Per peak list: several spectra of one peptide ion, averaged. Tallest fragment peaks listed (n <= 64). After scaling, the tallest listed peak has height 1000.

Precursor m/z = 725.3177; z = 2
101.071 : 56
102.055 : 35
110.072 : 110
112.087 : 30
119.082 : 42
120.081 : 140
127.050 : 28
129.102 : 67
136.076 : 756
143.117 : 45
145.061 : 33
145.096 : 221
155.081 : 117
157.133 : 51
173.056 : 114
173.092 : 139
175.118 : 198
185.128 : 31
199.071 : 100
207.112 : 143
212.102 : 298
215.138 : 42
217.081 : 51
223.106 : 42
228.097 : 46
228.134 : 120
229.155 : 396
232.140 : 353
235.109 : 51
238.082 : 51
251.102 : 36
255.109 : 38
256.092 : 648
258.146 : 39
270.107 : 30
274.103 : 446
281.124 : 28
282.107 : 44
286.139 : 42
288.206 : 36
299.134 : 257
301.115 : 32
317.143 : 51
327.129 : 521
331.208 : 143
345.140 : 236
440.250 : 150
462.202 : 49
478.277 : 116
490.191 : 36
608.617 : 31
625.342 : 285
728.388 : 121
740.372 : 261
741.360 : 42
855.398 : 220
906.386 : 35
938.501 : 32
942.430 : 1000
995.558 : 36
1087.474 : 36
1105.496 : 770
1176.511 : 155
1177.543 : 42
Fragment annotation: y1 at 175.118; y2 at 232.140; y3 at 331.208; y4 at 478.277; y5 at 625.342; y6 at 740.372; y7 at 855.398; y8 at 942.430; y9 at 1105.496; b2 at 173.056; b3 at 274.103; b4 at 345.140; y9-H2O at 1087.474; b3-H2O at 256.092; b4-H2O at 327.129; b5-H2O at 490.191; a2 at 145.061; a4 at 317.143; int. TA-CO at 145.096; int. TA-H2O at 155.081; int. TA at 173.092; int. DT-H2O at 199.071; int. AY-CO at 207.112; int. DT at 217.081; int. YS-CO at 223.106; int. AY at 235.109; int. YS at 251.102; R-NH3 immonium at 112.087; F immonium at 120.081; Y immonium at 136.076
Assignment: GDTAYSDDFFVGR
Estimated confidence: secure
PTMs: none; Formula: C64H88N16O23; Monoisotopic mass: 1448.6208 Da; Backbone bonds with an ion: 11 of 12; Protein match: Outer membrane porin F (ompF, P02931); Location: 142-154

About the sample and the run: Material from Escherichia coli was analysed. Acquired with HCD fragmentation.